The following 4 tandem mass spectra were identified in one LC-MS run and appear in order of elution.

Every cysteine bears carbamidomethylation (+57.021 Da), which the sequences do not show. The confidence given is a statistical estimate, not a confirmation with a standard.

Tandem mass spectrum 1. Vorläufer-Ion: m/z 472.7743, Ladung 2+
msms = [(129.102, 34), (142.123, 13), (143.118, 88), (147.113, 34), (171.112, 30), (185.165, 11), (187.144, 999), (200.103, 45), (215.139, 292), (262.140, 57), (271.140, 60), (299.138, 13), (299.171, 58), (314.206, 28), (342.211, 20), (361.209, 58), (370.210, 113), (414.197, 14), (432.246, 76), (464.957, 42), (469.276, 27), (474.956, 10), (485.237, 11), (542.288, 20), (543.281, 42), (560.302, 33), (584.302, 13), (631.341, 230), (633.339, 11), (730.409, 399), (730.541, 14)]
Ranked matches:
1. TLVAQAVDK: high
Modifications: none
Formula: C41H73N11O14
Theoretical neutral mass: 943.5338 Da
Explained intensity: 94%
Measured neutral mass: 943.534 Da
Interpreted peaks: 187.144: a2; 730.409: y7; 215.139: b2; 631.341: y6; 370.210: internal VAQA; 143.118: internal VA-CO; 432.246: y4; 271.140: internal AQA; 299.171: internal VAQ; 361.209: y3; 262.140: y2; 200.103: internal AQ; 543.281: y5-NH3; 147.113: y1; 129.102: y1-H2O; 560.302: y5; 171.112: internal VA; 314.206: b3; 542.288: y5-H2O; 414.197: internal QAVD

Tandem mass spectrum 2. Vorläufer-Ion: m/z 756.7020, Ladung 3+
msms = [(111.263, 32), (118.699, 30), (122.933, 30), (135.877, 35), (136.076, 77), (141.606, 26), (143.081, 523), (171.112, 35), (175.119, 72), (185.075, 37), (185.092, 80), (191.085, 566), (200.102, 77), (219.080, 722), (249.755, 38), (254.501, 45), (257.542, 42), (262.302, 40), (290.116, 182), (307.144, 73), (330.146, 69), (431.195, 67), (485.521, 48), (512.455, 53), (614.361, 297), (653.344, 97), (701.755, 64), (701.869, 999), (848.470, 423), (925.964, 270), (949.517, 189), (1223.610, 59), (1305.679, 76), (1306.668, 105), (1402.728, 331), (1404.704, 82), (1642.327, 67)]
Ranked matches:
1. SMAQPSYTPPQMTPHPTQLR: fairly high
Modifications: none
Formula: C98H154N28O30S2
Theoretical neutral mass: 2267.0827 Da
Explained intensity: 75%
Organism: Homo sapiens
Measured neutral mass: 2267.084 Da
Interpreted peaks: 701.869: y12++; 219.080: b2; 191.085: a2; 848.470: y7; 1402.728: y12; 614.361: y5; 925.964: y16++; 949.517: y8; 290.116: b3; 653.344: y11++; 185.092: internal PS; 136.076: immonium Y; 200.102: internal AQ; 1305.679: y11; 175.119: y1; 330.146: internal MTP

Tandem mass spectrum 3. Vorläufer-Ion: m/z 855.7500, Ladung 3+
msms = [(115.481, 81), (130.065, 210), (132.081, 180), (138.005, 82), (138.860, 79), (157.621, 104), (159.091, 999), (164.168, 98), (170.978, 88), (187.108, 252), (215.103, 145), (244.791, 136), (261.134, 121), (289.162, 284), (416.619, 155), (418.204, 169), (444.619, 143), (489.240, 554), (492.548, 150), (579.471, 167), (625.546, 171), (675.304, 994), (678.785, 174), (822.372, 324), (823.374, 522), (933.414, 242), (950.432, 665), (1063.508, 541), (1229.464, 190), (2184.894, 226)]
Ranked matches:
1. [+42.0106]-LTGKQSSAESDAWVLQFGEAENR: fairly high
Modifications: acetylation on the N-terminus
Formula: C110H169N31O40
Theoretical neutral mass: 2564.2143 Da
Explained intensity: 58%
Organism: Homo sapiens
Measured neutral mass: 2564.228 Da
Interpreted peaks: 159.091: immonium W; 675.304: y6; 950.432: y8; 489.240: y4; 1063.508: y9; 822.372: y7; 289.162: y2; 933.414: y8-NH3; 418.204: y3

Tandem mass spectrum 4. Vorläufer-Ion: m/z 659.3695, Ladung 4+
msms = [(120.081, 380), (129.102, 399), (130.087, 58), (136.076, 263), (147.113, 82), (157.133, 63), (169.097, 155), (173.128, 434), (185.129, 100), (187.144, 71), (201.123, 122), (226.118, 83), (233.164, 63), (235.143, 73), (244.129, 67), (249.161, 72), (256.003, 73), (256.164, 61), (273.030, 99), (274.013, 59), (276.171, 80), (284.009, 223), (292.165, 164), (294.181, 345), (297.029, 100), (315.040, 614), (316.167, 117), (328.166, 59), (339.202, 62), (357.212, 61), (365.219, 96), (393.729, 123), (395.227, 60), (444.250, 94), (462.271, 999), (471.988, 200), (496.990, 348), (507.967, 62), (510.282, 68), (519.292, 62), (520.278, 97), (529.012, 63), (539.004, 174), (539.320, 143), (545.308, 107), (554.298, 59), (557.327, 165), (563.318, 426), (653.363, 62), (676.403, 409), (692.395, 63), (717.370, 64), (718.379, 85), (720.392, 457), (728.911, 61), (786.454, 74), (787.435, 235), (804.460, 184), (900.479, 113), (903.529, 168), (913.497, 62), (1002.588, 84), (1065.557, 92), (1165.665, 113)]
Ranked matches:
1. DTSEVKLRIRDRYVVQITPAFK: fairly high
Modifications: none
Formula: C118H196N34O34
Theoretical neutral mass: 2633.4653 Da
Explained intensity: 49%
Organism: Homo sapiens
Measured neutral mass: 2633.449 Da
Interpreted peaks: 462.271: y4; 563.318: y5; 676.403: y6; 129.102: y1-H2O; 120.081: immonium F; 294.181: y2; 136.076: immonium Y; 787.435: y7-NH3; 804.460: y7; 903.529: y8; 169.097: internal PA; 393.729: y7-H2O++; 316.167: internal PAF; 1165.665: y10; 545.308: y5-H2O; 365.219: y3; 1002.588: y9; 147.113: y1; 276.171: y2-H2O; 786.454: y7-H2O; 339.202: internal EVK-H2O; 357.212: internal EVK; 130.087: y1-NH3

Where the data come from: This one is from Homo sapiens. Note that fragmentation was by HCD.